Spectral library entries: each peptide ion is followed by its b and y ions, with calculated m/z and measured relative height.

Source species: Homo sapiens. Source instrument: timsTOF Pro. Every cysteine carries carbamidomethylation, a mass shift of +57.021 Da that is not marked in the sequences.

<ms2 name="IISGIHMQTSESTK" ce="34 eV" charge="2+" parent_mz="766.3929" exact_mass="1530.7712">
<mz>227.175 314.207 335.193 371.229 621.372 652.315 752.412 780.373 911.414 1048.473 1161.557 1218.578 1305.610</mz>
<rel_int>59 56 100 75 71 12 52 52 58 59 14 58 51</rel_int>
<assignment>"b_2" "b_3" "y_3" "b_4" "b_6" "y_6" "b_7" "y_7" "y_8" "y_9" "y_10" "y_11" "y_12"</assignment>
</ms2>

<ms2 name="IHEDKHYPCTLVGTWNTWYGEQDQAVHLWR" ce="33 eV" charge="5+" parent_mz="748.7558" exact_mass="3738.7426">
<mz>306.174 361.198 474.282 495.220 611.341 641.288 669.831 697.830 710.410 747.364 751.363 775.875 781.447 826.398 844.402 894.926 909.505 919.438 976.460 1026.983 1120.023 1152.591</mz>
<rel_int>53 39 8 43 59 57 43 54 18 19 23 100 37 60 35 39 32 82 37 65 55 22</rel_int>
<assignment>"y_4++" "y_2" "y_3" "b_4" "y_4" "b_10++" "y_11++" "b_11++" "y_5" "b_12++" "y_12++" "b_13++" "y_6" "b_14++" "y_13++" "y_14++" "y_7" "b_15++" "b_16++" "b_17++" "b_18++" "y_9"</assignment>
</ms2>

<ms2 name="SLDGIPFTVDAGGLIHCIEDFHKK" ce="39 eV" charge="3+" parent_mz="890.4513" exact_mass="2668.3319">
<mz>316.150 373.172 402.206 412.267 486.256 559.335 663.835 674.362 803.405 877.433 916.489 919.965 970.488 998.496 1045.520 1092.549 1149.091 1235.115 1496.768 1553.789</mz>
<rel_int>28 57 48 42 27 40 16 8 27 39 29 15 33 15 13 100 21 20 7 18</rel_int>
<assignment>"b_3" "b_4" "y_6++" "y_3" "b_5" "y_4" "y_10++" "y_5" "y_6" "b_17++" "y_7" "y_16++" "y_17++" "b_19++" "b_10" "y_19++" "y_20++" "y_22++" "y_12" "y_13"</assignment>
</ms2>

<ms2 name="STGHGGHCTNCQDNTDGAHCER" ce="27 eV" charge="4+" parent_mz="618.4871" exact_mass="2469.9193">
<mz>301.129 304.162 317.638 365.158 397.654 464.192 505.199 530.217 585.214 587.731 601.251 634.269 649.243 651.760 672.288 706.757 729.310 788.797 839.321 844.337 895.348 919.336 945.384 1059.427 1174.454 1302.513</mz>
<rel_int>65 58 100 58 78 28 47 73 76 93 65 78 11 66 32 41 51 58 71 53 62 80 11 64 85 48</rel_int>
<assignment>"y_4++" "y_2" "b_7++" "y_6++" "b_8++" "y_3" "b_10++" "y_9++" "b_11++" "y_10++" "y_4" "b_7" "b_12++" "y_11++" "y_5" "b_13++" "y_6" "y_13++" "y_14++" "y_7" "b_9" "y_15++" "y_8" "y_9" "y_10" "y_11"</assignment>
</ms2>

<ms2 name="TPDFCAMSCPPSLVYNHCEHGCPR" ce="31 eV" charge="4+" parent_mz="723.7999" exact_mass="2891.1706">
<mz>272.172 313.645 314.135 461.203 489.224 526.711 583.733 621.234 626.283 665.264 692.271 714.798 755.325 771.340 814.856 823.311 863.383 910.343 911.909 915.356 991.925 1035.441 1052.415 1070.374 1100.961 1166.458 1329.521 1351.512</mz>
<rel_int>33 46 82 39 100 72 86 70 11 92 93 95 12 69 81 93 59 41 89 23 65 48 41 36 92 29 27 22</rel_int>
<assignment>"y_2" "y_5++" "b_3" "b_4" "y_4" "y_8++" "y_9++" "b_5" "y_5" "y_10++" "b_6" "y_11++" "y_6" "y_12++" "y_13++" "b_7" "y_14++" "b_8" "y_15++" "y_7" "y_16++" "y_17++" "y_8" "b_9" "y_18++" "y_9" "y_10" "b_12"</assignment>
</ms2>

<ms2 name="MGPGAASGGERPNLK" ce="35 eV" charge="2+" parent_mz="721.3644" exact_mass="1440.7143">
<mz>286.122 343.143 414.181 471.293 485.218 572.250 627.394 813.458 870.479 957.511 971.436 1028.548 1099.585 1156.607 1253.660</mz>
<rel_int>100 83 75 45 13 26 42 68 80 12 46 88 59 13 24</rel_int>
<assignment>"b_3" "b_4" "b_5" "y_4" "b_6" "b_7" "y_5" "y_7" "y_8" "y_9" "b_11" "y_10" "y_11" "y_12" "y_13"</assignment>
</ms2>

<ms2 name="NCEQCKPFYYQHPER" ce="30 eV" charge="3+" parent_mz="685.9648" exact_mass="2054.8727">
<mz>401.214 404.123 538.273 618.793 666.332 762.856 820.308 828.340 891.407 1236.580</mz>
<rel_int>99 100 11 61 78 67 63 40 27 48</rel_int>
<assignment>"y_3" "b_3" "y_4" "y_9++" "y_5" "y_11++" "b_6" "b_12++" "y_13++" "y_9"</assignment>
</ms2>

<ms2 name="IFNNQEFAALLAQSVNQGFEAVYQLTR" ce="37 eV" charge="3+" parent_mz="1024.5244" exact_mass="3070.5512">
<mz>276.167 389.251 489.246 517.309 617.304 656.338 680.373 713.360 746.347 762.894 779.441 806.410 850.478 870.439 893.415 905.958 962.500 964.452 979.521 1019.042 1035.489 1054.560 1126.589 1148.573 1183.611 1261.658 1311.669 1332.695 1425.712 1460.753 1547.785 1611.812</mz>
<rel_int>46 61 31 85 50 44 100 50 20 9 8 20 29 19 39 52 51 54 29 20 25 68 34 49 39 53 8 47 47 26 9 23</rel_int>
<assignment>"y_2" "y_3" "b_4" "y_4" "b_5" "y_11++" "y_5" "y_12++" "b_6" "y_13++" "y_6" "y_14++" "y_7" "y_15++" "b_7" "y_16++" "y_17++" "b_8" "y_8" "y_18++" "b_9" "y_19++" "y_9" "b_10" "y_10" "b_11" "y_11" "b_12" "y_12" "b_13" "b_14" "y_14"</assignment>
</ms2>